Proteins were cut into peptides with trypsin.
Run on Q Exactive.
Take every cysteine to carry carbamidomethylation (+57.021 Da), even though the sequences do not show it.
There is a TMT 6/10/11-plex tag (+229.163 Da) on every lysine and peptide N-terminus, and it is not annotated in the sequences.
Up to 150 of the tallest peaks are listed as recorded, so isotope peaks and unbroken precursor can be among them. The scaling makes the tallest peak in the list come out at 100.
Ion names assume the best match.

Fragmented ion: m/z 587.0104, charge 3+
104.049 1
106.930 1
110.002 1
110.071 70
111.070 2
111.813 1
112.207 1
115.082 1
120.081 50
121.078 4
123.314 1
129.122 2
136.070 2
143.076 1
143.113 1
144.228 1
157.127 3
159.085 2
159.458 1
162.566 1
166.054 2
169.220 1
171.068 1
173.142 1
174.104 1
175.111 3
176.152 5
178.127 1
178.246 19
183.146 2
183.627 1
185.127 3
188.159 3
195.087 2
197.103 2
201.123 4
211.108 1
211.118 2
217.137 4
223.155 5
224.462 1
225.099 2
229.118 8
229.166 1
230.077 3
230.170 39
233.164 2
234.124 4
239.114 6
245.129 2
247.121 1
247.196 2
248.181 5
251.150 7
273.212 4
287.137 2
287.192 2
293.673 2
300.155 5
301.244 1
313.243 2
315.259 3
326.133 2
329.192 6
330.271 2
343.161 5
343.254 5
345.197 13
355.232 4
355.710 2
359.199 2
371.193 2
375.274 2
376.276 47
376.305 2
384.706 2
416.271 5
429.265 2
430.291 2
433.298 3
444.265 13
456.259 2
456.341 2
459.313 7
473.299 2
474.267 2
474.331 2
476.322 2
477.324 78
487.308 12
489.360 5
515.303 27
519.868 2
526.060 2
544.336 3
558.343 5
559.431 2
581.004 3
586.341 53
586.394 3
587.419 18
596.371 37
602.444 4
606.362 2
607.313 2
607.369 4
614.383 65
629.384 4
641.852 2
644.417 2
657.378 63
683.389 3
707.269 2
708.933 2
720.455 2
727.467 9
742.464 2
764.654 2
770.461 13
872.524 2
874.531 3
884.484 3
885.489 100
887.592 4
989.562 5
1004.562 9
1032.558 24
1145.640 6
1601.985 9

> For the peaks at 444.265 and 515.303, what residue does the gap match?
Here the gap is 71.038, a match for alanine (A) with its residue mass of 71.037.

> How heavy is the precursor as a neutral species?
(m/z − 1.00728) × 3 = 1758.009 Da.

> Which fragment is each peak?
y1 +K (376.276), y2 +T (477.324), y3 +H (614.383), y4 +L (727.467), y5 +F (874.531), y6 +D (989.562), b1 +D (345.197), b2 +V (444.265), b3 +A (515.303), b5 +AA (657.378), b6 +L (770.461), b7 +D (885.489), b8 +F (1032.558), b9 +L (1145.640), b10(2+) +H (641.852), y2-H2O (459.313), y3-H2O (596.371), y4-H2O(2+) (355.232), a2 (416.271), a3 (487.308), a5 (629.384), a6 (742.464), a8 (1004.562), precursor-H2O(3+) (581.004), internal-AL (185.127), internal-LD-CO (201.123), internal-HT-CO (211.118), internal-LH-CO (223.155), internal-LD (229.118), internal-HT (239.114), internal-LH (251.150), internal-ALD (300.155), internal-AALD (371.193), Imm-H (110.071), Imm-F (120.081), tag ion (230.170)

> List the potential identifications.
DVAAALDFLHTK [99%]

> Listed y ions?
y1, y2, y3, y4, y5 and y6.

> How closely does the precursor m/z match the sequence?
Theoretical m/z 587.0100; mass error +0.7 ppm.

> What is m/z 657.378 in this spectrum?
m/z 657.378 is labelled b5, which refers to the first 5 residues (DVAAA), charge 1+.